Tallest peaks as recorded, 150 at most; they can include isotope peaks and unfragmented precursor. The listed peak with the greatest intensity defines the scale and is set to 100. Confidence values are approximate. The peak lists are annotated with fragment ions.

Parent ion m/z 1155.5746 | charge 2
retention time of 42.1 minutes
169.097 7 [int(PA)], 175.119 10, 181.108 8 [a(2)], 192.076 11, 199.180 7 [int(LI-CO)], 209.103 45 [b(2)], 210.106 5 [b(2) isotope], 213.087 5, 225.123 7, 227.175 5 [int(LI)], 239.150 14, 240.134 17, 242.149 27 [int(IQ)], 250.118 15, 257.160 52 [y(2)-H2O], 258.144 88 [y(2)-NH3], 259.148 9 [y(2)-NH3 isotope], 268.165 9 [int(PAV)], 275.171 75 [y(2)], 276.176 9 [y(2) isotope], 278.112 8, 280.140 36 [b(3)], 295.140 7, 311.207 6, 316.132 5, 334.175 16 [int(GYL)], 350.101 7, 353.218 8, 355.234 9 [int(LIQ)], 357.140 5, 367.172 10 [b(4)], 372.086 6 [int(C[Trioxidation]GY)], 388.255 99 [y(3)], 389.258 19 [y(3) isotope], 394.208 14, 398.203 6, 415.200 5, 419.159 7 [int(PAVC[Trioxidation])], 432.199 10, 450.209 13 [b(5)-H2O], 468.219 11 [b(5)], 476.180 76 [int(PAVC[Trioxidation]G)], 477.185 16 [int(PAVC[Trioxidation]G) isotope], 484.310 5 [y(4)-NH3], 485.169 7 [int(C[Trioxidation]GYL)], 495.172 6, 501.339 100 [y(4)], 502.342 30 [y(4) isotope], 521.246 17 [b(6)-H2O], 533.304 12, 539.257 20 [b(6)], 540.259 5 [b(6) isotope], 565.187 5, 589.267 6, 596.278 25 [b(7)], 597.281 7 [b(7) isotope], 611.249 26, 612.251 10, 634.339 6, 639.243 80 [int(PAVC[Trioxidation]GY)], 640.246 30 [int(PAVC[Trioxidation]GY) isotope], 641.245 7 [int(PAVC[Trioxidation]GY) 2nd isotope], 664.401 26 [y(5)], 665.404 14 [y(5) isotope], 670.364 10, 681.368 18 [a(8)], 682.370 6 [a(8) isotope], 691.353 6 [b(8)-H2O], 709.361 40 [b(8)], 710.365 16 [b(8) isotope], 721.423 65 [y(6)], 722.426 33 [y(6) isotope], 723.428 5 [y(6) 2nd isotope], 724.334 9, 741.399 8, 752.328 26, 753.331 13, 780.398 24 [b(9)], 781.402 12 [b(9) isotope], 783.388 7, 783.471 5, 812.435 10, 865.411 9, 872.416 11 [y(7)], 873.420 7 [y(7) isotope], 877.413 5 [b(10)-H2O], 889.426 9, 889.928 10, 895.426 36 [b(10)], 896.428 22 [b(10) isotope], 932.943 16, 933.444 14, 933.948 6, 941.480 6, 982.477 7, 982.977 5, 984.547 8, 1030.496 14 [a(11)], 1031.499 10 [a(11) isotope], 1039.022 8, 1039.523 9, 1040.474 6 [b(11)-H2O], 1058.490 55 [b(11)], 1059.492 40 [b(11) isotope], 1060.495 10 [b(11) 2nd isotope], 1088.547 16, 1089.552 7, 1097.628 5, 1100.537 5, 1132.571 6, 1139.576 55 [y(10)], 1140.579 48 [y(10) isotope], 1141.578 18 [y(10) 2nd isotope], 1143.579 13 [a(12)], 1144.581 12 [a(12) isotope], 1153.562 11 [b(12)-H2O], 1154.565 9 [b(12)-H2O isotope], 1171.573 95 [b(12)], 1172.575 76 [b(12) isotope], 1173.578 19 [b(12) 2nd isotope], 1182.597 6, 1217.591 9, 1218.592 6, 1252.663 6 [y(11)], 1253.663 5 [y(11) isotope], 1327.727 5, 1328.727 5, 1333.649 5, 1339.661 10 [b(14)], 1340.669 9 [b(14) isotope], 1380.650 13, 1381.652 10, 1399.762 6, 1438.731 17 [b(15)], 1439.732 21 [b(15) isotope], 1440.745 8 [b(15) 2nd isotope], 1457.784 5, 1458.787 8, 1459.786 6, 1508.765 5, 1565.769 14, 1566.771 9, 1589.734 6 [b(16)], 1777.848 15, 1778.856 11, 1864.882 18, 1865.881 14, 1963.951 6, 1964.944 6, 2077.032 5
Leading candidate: AHASTAGLADYLPAVC[Trioxidation]GYLIQK
How sure: 0.90
Chemical formula: C102H160N26O33S
Bonds covered: 18 of 21
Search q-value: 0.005
Taxon: Acetivibrio thermocellus
Observed mass: 2309.135 Da
Order not fixed by the main ion series: A1-H2, P13-A14, Q21-K22

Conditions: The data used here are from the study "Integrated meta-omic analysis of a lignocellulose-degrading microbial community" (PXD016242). Sample conditions: organism: SEM1b microbial consortium (Ruminiclostridium thermocellum, Coprothermobacter proteolyticus, Methanothermobacter thermautotrophicus and others); material: cells from culture; medium: spruce cellulose medium; time: 18 h. Digest: trypsin. Fragmentation: HCD; instrument: Q Exactive.